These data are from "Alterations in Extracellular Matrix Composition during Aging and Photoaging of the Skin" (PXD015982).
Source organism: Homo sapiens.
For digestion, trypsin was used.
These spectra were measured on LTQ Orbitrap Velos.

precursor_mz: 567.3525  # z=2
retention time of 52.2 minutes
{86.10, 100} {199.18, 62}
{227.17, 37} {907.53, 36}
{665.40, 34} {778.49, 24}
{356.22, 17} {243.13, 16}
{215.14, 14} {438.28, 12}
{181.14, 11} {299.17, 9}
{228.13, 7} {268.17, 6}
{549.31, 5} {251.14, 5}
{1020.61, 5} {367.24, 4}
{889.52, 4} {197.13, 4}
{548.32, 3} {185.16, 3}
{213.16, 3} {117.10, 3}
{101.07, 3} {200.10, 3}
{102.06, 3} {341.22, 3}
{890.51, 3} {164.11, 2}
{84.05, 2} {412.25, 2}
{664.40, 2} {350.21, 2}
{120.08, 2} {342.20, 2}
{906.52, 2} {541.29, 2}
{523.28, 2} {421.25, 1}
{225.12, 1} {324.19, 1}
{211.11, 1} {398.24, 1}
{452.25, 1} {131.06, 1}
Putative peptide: LLELHTYLK[Label:2H(4)] 75%
Marked peaks:
86.10 → imm(L/I)
199.18 → a2
227.17 → b2
907.53 → y7
665.40 → y5
778.49 → y6
356.22 → b3
1020.61 → y8
889.52 → y7-H2O
102.06 → imm(E)
890.51 → y7-NH3
84.05 → imm(E-H2O)
324.19 → y5-H2O 2+